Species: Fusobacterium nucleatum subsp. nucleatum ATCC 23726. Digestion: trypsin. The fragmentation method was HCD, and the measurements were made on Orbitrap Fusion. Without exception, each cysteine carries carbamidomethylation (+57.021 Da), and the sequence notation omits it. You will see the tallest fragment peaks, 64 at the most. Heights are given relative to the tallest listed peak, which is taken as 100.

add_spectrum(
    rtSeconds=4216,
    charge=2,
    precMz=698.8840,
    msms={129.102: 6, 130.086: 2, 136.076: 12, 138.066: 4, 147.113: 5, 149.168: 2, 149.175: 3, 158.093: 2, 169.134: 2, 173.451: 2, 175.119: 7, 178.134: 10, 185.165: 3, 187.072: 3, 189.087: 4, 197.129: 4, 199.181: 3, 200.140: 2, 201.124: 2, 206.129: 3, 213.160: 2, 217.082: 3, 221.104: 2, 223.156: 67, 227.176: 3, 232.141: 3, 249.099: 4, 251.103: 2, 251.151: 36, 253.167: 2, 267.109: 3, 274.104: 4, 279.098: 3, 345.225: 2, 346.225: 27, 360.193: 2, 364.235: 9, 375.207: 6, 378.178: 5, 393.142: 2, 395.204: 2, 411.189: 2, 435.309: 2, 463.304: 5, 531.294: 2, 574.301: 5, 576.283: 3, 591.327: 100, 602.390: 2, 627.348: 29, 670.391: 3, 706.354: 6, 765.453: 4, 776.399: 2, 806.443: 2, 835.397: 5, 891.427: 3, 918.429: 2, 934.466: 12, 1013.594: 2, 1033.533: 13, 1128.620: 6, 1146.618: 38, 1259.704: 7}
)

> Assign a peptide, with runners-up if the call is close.
- HILVVEDPVYGR, 0.99

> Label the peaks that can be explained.
136.076 → imm Y
158.093 → y1-NH3
169.134 → internal-PV-CO
175.119 → y1
185.165 → internal-LV-CO
197.129 → internal-PV
199.181 → internal-IL-CO
213.160 → internal-LV
223.156 → a2
227.176 → internal-IL
232.141 → y2
251.151 → b2
346.225 → b3-H2O
360.193 → internal-PVY
364.235 → b3
378.178 → y3-NH3
395.204 → y3
435.309 → a4
463.304 → b4
574.301 → y5-NH3
591.327 → y5
706.354 → y6
806.443 → b7
835.397 → y7
934.466 → y8
1033.533 → y9
1146.618 → y10
1259.704 → y11